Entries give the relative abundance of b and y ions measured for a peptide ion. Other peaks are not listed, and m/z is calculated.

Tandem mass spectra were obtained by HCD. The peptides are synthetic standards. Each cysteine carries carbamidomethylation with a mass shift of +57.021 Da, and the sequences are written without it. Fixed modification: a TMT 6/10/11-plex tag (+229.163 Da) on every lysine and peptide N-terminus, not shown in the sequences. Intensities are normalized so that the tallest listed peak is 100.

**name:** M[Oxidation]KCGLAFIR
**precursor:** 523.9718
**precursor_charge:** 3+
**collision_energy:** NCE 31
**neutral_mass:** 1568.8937
Peak m/z, I(rel) %, Annotation
175.119, 87, y1
288.203, 2, y2
367.735, 4, b2++
377.206, 4, b1
435.271, 3, y3
447.751, 4, b3++
476.261, 6, b4++
506.309, 6, y4
532.803, 13, b5++
568.322, 51, b6++
597.355, 35, y8++
619.393, 4, y5
641.856, 73, b7++
676.414, 100, y6
698.398, 32, b8++
836.445, 9, y7
1193.703, 4, y8

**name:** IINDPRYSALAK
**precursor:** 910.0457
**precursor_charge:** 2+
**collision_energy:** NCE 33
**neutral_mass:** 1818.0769
Peak m/z, I(rel) %, Annotation
343.254, 5, b1
376.276, 3, y1
447.313, 1, y2
456.338, 2, b2
567.845, 100, y8++
685.408, 37, b4
881.529, 2, y6
1134.683, 31, y8

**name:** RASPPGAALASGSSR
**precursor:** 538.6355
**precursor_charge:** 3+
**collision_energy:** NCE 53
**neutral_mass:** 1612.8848
Peak m/z, I(rel) %, Annotation
175.119, 83, y1
193.639, 66, b1++
229.158, 19, b2++
262.151, 14, y2
272.674, 20, b3++
321.200, 30, b4++
349.183, 9, y3
369.727, 49, b5++
386.271, 34, b1
398.237, 100, b6++
406.204, 29, y4
433.756, 69, b7++
457.308, 10, b2
469.274, 36, b8++
493.237, 55, y5
525.817, 6, b9++
544.340, 14, b3
564.274, 70, y6
677.358, 21, y7
738.446, 4, b5
748.395, 11, y8
795.467, 31, b6
819.432, 5, y9
866.505, 17, b7
876.453, 10, y10
937.542, 11, b8
973.506, 7, y11

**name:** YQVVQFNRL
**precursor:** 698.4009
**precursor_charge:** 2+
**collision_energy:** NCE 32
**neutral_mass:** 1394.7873
Peak m/z, I(rel) %, Annotation
132.102, 6, y1
288.203, 12, y2
393.234, 91, b1
402.246, 11, y3
521.292, 80, b2
549.314, 16, y4
620.361, 99, b3
632.854, 80, b8++
677.373, 36, y5
719.429, 100, b4
776.441, 40, y6
847.488, 79, b5
875.510, 35, y7
994.556, 25, b6
1003.568, 53, y8
1108.599, 14, b7